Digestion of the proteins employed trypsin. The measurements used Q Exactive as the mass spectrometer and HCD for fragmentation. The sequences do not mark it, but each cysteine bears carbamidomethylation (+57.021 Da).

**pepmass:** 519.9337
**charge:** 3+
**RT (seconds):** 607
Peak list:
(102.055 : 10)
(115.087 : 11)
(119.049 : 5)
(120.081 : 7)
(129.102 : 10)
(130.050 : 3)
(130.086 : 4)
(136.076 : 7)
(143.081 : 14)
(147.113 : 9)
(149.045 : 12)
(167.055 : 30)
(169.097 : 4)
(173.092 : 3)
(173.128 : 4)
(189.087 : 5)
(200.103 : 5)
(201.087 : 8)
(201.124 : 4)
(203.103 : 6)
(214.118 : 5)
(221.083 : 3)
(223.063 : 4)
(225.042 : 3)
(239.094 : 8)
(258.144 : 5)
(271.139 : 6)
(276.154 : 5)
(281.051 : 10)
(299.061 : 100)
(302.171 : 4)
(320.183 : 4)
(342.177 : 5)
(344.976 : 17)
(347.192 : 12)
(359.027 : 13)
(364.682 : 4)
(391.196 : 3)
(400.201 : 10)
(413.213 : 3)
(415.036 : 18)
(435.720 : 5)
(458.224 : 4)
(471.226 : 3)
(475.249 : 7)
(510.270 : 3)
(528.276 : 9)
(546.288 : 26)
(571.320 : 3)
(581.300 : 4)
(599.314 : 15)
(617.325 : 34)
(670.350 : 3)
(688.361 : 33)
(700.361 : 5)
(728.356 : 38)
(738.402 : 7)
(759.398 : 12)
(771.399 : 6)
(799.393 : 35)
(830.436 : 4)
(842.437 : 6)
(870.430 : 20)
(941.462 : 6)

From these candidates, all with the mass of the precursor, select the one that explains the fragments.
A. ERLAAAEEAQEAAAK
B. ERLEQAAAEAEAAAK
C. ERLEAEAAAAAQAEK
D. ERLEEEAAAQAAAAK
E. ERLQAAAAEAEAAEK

Answer: C (ERLEAEAAAAAQAEK).

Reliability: high
Assigned peaks: 147.113 y1, 276.154 y2, 347.192 y3, 475.249 y4, 546.288 y5, 617.325 y6, 688.361 y7, 759.398 y8, 830.436 y9, 528.276 b4, 599.314 b5, 728.356 b6, 364.682 b6++, 799.393 b7, 400.201 b7++, 870.430 b8, 435.720 b8++, 941.462 b9, 129.102 y1-H2O, 130.086 y1-NH3, 258.144 y2-H2O, 458.224 y4-NH3, 670.350 y7-H2O, 510.270 b4-H2O, 581.300 b5-H2O, 391.196 b7-H2O++, 102.055 a1, 571.320 a5, 700.361 a6, 771.399 a7, 842.437 a8, 115.087 int. AA-CO, 143.081 int. AA, 173.092 int. EA-CO, 200.103 int. AQ, 201.087 int. EA, 214.118 int. AAA, 271.139 int. AAQ, 342.177 int. AAAQ